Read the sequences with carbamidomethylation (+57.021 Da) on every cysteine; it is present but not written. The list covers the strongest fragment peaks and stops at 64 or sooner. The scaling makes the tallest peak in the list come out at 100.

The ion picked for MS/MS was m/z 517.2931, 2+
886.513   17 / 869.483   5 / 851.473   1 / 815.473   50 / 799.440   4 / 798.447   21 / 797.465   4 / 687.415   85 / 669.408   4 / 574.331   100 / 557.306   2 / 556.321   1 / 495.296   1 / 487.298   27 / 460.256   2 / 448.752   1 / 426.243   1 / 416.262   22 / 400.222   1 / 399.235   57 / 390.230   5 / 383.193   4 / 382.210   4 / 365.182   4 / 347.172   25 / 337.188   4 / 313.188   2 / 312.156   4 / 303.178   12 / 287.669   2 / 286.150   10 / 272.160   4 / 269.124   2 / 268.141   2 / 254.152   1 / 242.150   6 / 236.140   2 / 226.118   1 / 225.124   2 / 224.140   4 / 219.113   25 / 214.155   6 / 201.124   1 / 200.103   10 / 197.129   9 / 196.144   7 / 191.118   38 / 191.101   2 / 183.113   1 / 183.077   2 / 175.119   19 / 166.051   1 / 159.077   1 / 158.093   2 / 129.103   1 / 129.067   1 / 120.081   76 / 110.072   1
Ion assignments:
- y1, 175.119
- y2, 303.178
- y3, 416.262
- y4, 487.298
- y5, 574.331
- y5++, 287.669
- y6, 687.415
- y7, 815.473
- y8, 886.513
- b2, 219.113
- b3, 347.172
- b4, 460.256
- y1-NH3, 158.093
- y2-NH3, 286.150
- y3-NH3, 399.235
- y5-H2O, 556.321
- y5-NH3, 557.306
- y6-H2O, 669.408
- y7-H2O, 797.465
- y7-NH3, 798.447
- y8-NH3, 869.483
- a2, 191.118
- internal SA, 159.077
- internal LS-H2O, 183.113
- internal AQ, 200.103
- internal LS, 201.124
- internal QL-CO, 214.155
- internal QL, 242.150
- internal LSA-H2O, 254.152
- internal LSA, 272.160
- internal AQL, 313.188
- internal AQLS, 400.222
- imm(F), 120.081
Peptide call: FAQLSALQR
Confidence: 0.99
Competing matches: none in contention
Modifications: none
Mass error: +0.0 ppm
Bonds covered: 8 of 8
Protein's organism: Homo sapiens
Stretches of unproven order: none

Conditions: The origin of the sample is Homo sapiens. Fragmentation was carried out by HCD.